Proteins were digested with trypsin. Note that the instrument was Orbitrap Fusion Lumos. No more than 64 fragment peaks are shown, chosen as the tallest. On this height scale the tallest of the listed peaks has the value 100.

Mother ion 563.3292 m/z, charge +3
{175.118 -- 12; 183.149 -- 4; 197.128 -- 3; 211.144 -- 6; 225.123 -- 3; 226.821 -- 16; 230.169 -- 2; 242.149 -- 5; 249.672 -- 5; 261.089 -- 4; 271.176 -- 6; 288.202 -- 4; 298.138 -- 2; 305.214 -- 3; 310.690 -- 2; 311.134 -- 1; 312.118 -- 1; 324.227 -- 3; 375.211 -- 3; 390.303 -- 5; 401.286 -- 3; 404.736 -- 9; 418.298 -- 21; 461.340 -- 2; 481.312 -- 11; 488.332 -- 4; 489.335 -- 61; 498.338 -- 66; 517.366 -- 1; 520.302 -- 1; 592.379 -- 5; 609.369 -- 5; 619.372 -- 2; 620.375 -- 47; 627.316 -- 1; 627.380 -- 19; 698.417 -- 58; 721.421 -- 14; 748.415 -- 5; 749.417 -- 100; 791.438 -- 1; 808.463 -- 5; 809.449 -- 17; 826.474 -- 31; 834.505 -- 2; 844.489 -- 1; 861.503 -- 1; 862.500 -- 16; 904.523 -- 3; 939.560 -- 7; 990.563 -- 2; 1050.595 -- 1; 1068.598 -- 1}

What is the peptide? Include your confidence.
(tmtpro)-LAMELQAEPIIR, 99%

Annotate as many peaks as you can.
175.118,y1+
288.202,y2+
401.286,y3+
498.338,y4+
249.672,y4++
627.380,y5+
698.417,y6+
826.474,y7+
939.560,y8+
1068.598,y9+
418.298,b1+
489.335,b2+
620.375,b3+
749.417,b4+
862.500,b5+
990.563,b6+
271.176,y2-NH3+
481.312,y4-NH3+
609.369,y5-H2O+
808.463,y7-H2O+
809.449,y7-NH3+
404.736,y7-H2O++
1050.595,y9-H2O+
844.489,b5-H2O+
390.303,a1+
461.340,a2+
592.379,a3+
721.421,a4+
834.505,a5+
183.149,internal PI-CO
211.144,internal PI
242.149,internal LQ
261.089,internal ME
298.138,internal AEP
324.227,internal PII
305.214,whole tag

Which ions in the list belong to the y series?
y1, y2, y3, y4, y5, y6, y7, y8 and y9.